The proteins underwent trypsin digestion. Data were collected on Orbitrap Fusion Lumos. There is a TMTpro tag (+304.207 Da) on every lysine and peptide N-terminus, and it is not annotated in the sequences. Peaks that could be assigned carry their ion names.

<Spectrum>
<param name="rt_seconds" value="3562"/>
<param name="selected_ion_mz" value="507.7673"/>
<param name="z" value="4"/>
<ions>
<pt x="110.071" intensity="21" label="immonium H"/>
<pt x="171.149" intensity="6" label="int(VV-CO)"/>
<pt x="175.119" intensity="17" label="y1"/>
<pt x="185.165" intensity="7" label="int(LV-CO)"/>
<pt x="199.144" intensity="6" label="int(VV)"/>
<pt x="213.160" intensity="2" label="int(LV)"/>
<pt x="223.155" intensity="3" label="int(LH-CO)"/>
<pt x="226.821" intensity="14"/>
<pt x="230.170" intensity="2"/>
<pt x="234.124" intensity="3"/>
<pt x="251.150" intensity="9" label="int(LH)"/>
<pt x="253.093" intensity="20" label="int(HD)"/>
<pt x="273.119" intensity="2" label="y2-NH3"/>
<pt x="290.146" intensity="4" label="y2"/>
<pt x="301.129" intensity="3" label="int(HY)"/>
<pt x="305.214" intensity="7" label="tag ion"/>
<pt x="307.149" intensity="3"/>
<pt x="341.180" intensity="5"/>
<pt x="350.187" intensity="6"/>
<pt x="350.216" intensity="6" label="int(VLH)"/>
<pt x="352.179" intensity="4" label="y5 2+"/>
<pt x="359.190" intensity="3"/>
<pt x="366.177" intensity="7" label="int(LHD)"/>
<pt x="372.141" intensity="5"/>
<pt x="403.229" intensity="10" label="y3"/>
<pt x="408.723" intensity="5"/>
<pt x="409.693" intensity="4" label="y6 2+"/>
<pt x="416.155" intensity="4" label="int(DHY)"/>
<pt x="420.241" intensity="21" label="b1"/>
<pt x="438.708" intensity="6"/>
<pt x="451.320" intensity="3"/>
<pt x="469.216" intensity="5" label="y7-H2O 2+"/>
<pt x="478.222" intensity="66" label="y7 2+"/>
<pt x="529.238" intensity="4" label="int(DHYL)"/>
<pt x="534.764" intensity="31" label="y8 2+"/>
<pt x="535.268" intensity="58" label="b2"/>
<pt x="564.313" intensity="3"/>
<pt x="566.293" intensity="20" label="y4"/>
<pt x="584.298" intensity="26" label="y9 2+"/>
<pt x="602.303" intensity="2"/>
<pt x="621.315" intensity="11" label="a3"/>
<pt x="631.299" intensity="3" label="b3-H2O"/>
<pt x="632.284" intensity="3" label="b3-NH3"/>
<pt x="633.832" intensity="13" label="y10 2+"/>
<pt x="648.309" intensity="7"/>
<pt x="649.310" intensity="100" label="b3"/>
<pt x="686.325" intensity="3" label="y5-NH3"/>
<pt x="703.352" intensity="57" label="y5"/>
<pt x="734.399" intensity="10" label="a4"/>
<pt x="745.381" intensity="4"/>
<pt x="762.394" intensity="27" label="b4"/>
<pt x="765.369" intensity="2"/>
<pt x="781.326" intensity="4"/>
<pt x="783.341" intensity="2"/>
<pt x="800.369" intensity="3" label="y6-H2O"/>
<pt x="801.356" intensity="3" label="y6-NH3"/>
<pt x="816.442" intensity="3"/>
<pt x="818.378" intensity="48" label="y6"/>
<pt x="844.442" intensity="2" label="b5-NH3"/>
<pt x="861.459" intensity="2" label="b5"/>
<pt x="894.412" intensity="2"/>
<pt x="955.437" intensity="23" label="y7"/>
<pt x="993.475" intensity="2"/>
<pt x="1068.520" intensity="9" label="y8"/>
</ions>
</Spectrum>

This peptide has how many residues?
Its length is 14 residues.

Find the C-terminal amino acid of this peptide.
Residue: arginine (R).

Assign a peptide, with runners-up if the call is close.
1) DDNLVVLHDHYLDR, probability 99%

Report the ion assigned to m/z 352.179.
The peak at m/z 352.179 is the ion y5 2+, which here means the last 5 residues (HYLDR), charge 2+.

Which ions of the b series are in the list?
b1, b2, b3, b4 and b5.